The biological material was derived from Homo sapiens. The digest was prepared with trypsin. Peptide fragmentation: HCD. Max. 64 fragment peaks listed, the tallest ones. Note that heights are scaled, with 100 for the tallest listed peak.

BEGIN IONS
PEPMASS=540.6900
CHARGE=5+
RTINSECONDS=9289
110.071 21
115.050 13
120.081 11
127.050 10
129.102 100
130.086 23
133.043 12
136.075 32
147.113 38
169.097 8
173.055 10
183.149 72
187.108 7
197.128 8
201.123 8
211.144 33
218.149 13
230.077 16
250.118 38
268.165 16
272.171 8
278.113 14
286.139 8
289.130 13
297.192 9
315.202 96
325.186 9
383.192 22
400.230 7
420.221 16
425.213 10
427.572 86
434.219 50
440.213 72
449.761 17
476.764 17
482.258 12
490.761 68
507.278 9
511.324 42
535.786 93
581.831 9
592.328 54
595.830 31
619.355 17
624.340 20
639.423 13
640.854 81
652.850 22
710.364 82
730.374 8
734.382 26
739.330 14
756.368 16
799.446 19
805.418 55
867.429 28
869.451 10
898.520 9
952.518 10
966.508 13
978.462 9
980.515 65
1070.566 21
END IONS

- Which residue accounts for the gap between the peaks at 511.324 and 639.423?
  The residue matching the gap of 128.099 is lysine (K), residue mass 128.095.

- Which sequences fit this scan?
  1. KLAGEGSSHLPLGGDPLGDVC(cam)KPVPAK: 99%

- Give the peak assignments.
  110.071 (H immonium), 115.050 (internal GG), 129.102 (y1-H2O), 130.086 (y1-NH3), 133.043 (C(cam) immonium), 147.113 (y1), 169.097 (internal PA), 173.055 (internal GD), 183.149 (internal LP-CO), 197.128 (internal PV), 201.123 (y2-NH3), 211.144 (internal LP), 218.149 (y2), 230.077 (internal GGD), 268.165 (internal PLG), 286.139 (internal LGD), 297.192 (y3-H2O), 315.202 (y3), 325.186 (internal PLGG), 383.192 (internal GDPL), 400.230 (y7 2+), 425.213 (b9-H2O 2+), 427.572 (y12 3+), 434.219 (b9 2+), 440.213 (internal PLGGD), 449.761 (y8 2+), 482.258 (b5-NH3), 490.761 (b10 2+), 507.278 (y9 2+), 511.324 (y5), 535.786 (y10 2+), 592.328 (y11 2+), 595.830 (b12 2+), 624.340 (b13 2+), 639.423 (y6), 640.854 (y12 2+), 652.850 (b14 2+), 710.364 (b15 2+), 730.374 (b8), 734.382 (y22 3+), 799.446 (y7), 867.429 (b9), 898.520 (y8), 952.518 (a10), 980.515 (b10), 1070.566 (y10)

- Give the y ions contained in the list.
  y1, y2, y3, y5, y6, y7, y8, y9, y10, y11, y12 and y22.

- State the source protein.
  Spermatogenesis-associated protein 31E1 (SPATA31E1, Q6ZUB1), residues 146 to 172.

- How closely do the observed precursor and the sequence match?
  The error is +0.9 ppm relative to the theoretical m/z of 540.6895.